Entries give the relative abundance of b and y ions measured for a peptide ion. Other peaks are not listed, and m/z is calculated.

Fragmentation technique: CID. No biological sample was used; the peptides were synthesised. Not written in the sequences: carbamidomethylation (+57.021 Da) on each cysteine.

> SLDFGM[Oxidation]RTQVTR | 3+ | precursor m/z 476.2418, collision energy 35
```
175.119|0.01 <y1>
188.121|0.01 <y3^2>
201.123|0.09 <b2>
276.167|0.01 <y2>
302.674|0.01 <y5^2>
316.150|0.05 <b3>
375.235|0.02 <y3>
380.725|0.02 <y6^2>
412.192|0.01 <b7^2>
454.243|0.02 <y7^2>
462.716|0.03 <b8^2>
463.219|0.03 <b4>
482.753|0.03 <y8^2>
503.294|0.01 <y4>
520.240|0.01 <b5>
526.745|0.02 <b9^2>
556.287|0.19 <y9^2>
576.279|0.01 <b10^2>
613.801|1.00 <y10^2>
626.803|0.01 <b11^2>
667.276|0.01 <b6>
670.343|0.01 <y11^2>
760.442|0.01 <y6>
823.377|0.01 <b7>
907.478|0.01 <y7>
924.424|0.01 <b8>
```

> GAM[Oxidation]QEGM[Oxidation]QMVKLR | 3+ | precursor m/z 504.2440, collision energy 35
```
175.119|0.01 <y1>
208.653|0.01 <y3^2>
258.187|0.02 <y4^2>
276.101|0.11 <b3>
288.203|0.01 <y2>
404.160|0.06 <b4>
416.298|0.02 <y3>
489.765|1.00 <y8^2>
515.366|0.03 <y4>
533.202|0.14 <b5>
554.286|0.49 <y9^2>
590.224|0.01 <b6>
612.265|0.01 <b11^2>
618.315|0.99 <y10^2>
691.833|0.60 <y11^2>
727.352|0.01 <y12^2>
737.259|0.01 <b7>
774.465|0.01 <y6>
865.318|0.01 <b8>
921.501|0.01 <y7>
978.522|0.01 <y8>
996.358|0.01 <b9>
1095.427|0.01 <b10>
1107.565|0.01 <y9>
```

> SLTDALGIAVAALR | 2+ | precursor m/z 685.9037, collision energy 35
```
201.123|0.01 <b2>
288.203|0.08 <y2>
302.171|0.01 <b3>
357.237|0.01 <y7^2>
385.748|0.01 <y8^2>
430.277|0.33 <y4>
442.290|0.02 <y9^2>
477.808|0.01 <y10^2>
488.235|0.07 <b5>
529.346|0.43 <y5>
600.383|0.63 <y6>
601.319|0.35 <b6>
642.388|0.02 <y13^2>
658.341|0.10 <b7>
713.467|0.22 <y7>
770.488|1.00 <y8>
771.425|0.55 <b8>
842.462|0.23 <b9>
883.572|0.28 <y9>
941.530|0.20 <b10>
954.609|0.06 <y10>
1012.567|0.22 <b11>
1069.636|0.06 <y11>
1083.604|0.09 <b12>
1170.684|0.06 <y12>
1196.688|0.05 <b13>
1283.768|0.01 <y13>
```

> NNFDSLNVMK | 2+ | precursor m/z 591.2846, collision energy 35
```
229.093|0.14 <b2>
278.153|0.08 <y2>
346.194|0.01 <y6^2>
376.162|0.17 <b3>
377.222|0.13 <y3>
477.242|0.07 <y8^2>
491.188|1.00 <b4>
491.265|1.00 <y4>
534.263|0.39 <y9^2>
578.221|0.06 <b5>
604.349|0.06 <y5>
691.305|0.16 <b6>
691.381|0.16 <y6>
805.348|0.04 <b7>
806.408|0.44 <y7>
904.416|0.07 <b8>
953.476|0.44 <y8>
1035.456|0.07 <b9>
1067.519|0.01 <y9>
```

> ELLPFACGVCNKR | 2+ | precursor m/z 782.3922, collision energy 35
```
243.134|0.02 <b2>
303.214|0.03 <y2>
356.218|0.01 <b3>
367.192|0.01 <y6^2>
417.257|0.03 <y3>
447.208|0.01 <y7^2>
453.271|0.01 <b4>
482.726|0.03 <y8^2>
556.260|0.03 <y9^2>
577.287|0.05 <y4>
600.339|0.01 <b5>
604.787|1.00 <y10^2>
661.329|0.21 <y11^2>
671.376|0.02 <b6>
676.356|0.02 <y5>
717.871|0.03 <y12^2>
733.377|0.09 <y6>
831.407|0.01 <b7>
888.428|0.01 <b8>
893.408|0.13 <y7>
964.445|0.10 <y8>
987.497|0.01 <b9>
1111.514|0.03 <y9>
1147.527|0.03 <b10>
1208.566|0.27 <y10>
1261.570|0.01 <b11>
1321.650|0.01 <y11>
1389.665|0.01 <b12>
1434.734|0.01 <y12>
```

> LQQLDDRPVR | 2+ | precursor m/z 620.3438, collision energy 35
```
175.119|0.02 <y1>
242.150|0.10 <b2>
274.187|0.09 <y2>
321.688|0.17 <y5^2>
370.208|0.14 <b3>
371.240|0.37 <y3>
379.201|0.02 <y6^2>
435.227|0.01 <b7^2>
435.743|0.03 <y7^2>
483.293|0.08 <b4>
499.773|0.05 <y8^2>
527.341|1.00 <y4>
563.802|0.19 <y9^2>
598.320|0.23 <b5>
642.368|0.46 <y5>
713.346|0.24 <b6>
757.395|0.04 <y6>
869.448|0.17 <b7>
870.479|0.08 <y7>
966.500|0.23 <b8>
998.538|0.03 <y8>
1065.569|0.16 <b9>
1126.596|0.02 <y9>
```

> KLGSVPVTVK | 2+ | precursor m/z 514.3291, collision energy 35
```
147.113|0.02 <y1>
242.186|0.08 <b2>
243.158|0.02 <b5^2>
246.181|0.04 <y2>
272.179|0.01 <y5^2>
291.684|0.01 <b6^2>
299.208|0.01 <b3>
341.218|0.01 <b7^2>
347.229|0.05 <y3>
365.229|0.01 <y7^2>
386.240|0.01 <b4>
441.276|0.03 <b9^2>
446.297|0.01 <y4>
450.282|0.05 <y9^2>
485.308|0.12 <b5>
543.350|0.25 <y5>
582.361|0.01 <b6>
642.419|0.07 <y6>
681.429|0.07 <b7>
729.451|0.05 <y7>
782.477|0.10 <b8>
786.472|1.00 <y8>
881.545|0.24 <b9>
899.556|0.88 <y9>
```

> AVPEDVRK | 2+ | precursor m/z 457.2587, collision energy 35
```
147.113|0.01 <y1>
171.113|0.02 <b2>
259.158|0.01 <y4^2>
268.166|0.01 <b3>
303.214|0.01 <y2>
372.206|1.00 <y6^2>
397.208|0.01 <b4>
402.282|0.02 <y3>
421.740|0.02 <y7^2>
512.235|0.01 <b5>
517.309|0.01 <y4>
611.304|0.01 <b6>
646.352|0.01 <y5>
743.405|0.11 <y6>
767.405|0.01 <b7>
842.473|0.01 <y7>
```

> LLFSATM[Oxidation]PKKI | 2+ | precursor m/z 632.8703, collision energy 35
```
227.175|0.15 <b2>
260.197|0.16 <y2>
367.217|0.04 <y6^2>
374.244|0.04 <b3>
388.292|0.05 <y3>
402.736|0.02 <y7^2>
446.252|0.04 <y8^2>
461.276|0.03 <b4>
485.345|0.28 <y4>
503.276|0.01 <b9^2>
519.786|1.00 <y9^2>
532.313|0.04 <b5>
567.323|0.22 <b10^2>
576.328|0.40 <y10^2>
733.428|0.16 <y6>
780.396|0.10 <b7>
804.465|0.13 <y7>
877.449|0.01 <b8>
891.497|0.30 <y8>
1005.544|0.08 <b9>
1038.565|0.33 <y9>
1133.639|0.01 <b10>
1151.649|0.02 <y10>
```

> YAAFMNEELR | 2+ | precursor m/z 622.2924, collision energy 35
```
175.119|0.01 <y1>
235.108|0.39 <b2>
288.203|0.11 <y2>
306.145|0.33 <b3>
396.189|0.04 <y6^2>
417.246|0.14 <y3>
453.213|0.18 <b4>
469.724|0.05 <y7^2>
505.242|0.34 <y8^2>
540.761|0.07 <y9^2>
546.288|0.15 <y4>
584.254|0.20 <b5>
660.331|0.61 <y5>
698.297|0.04 <b6>
791.372|0.94 <y6>
827.339|0.03 <b7>
938.440|0.85 <y7>
956.382|0.07 <b8>
1009.477|1.00 <y8>
1069.466|0.07 <b9>
1080.514|0.07 <y9>
```

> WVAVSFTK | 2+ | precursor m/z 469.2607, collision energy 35
```
147.113|0.01 <y1>
248.160|0.01 <y2>
286.155|0.41 <b2>
291.168|0.01 <y5^2>
326.687|0.01 <y6^2>
357.192|0.06 <b3>
376.221|0.03 <y7^2>
395.229|0.02 <y3>
456.261|0.21 <b4>
482.261|0.15 <y4>
543.293|0.05 <b5>
581.329|0.10 <y5>
652.366|1.00 <y6>
690.361|0.01 <b6>
751.435|0.06 <y7>
791.409|0.01 <b7>
```

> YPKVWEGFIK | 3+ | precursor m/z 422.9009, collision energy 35
```
147.113|0.05 <y1>
195.113|0.01 <b3^2>
204.136|0.01 <y3^2>
232.647|0.01 <y4^2>
244.647|0.01 <b4^2>
260.197|0.02 <y2>
261.123|0.01 <b2>
297.168|0.01 <y5^2>
337.687|0.05 <b5^2>
389.218|0.02 <b3>
390.208|0.02 <y6^2>
402.208|0.08 <b6^2>
407.265|0.03 <y3>
430.719|0.01 <b7^2>
439.742|0.01 <y7^2>
464.287|0.15 <y4>
488.287|0.03 <b4>
503.790|0.13 <y8^2>
504.253|0.13 <b8^2>
552.316|1.00 <y9^2>
560.795|0.02 <b9^2>
593.329|0.05 <y5>
674.366|0.02 <b5>
779.409|0.01 <y6>
803.409|0.01 <b6>
860.430|0.01 <b7>
878.477|0.02 <y7>
1006.572|0.01 <y8>
1007.499|0.01 <b8>
```

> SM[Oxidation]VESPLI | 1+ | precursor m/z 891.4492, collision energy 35
```
334.143|0.07 <b3>
342.239|0.24 <y3>
429.271|0.29 <y4>
463.186|0.07 <b4>
550.218|0.79 <b5>
558.313|0.09 <y5>
647.271|0.05 <b6>
657.382|0.13 <y6>
760.355|1.00 <b7>
804.417|0.01 <y7>
```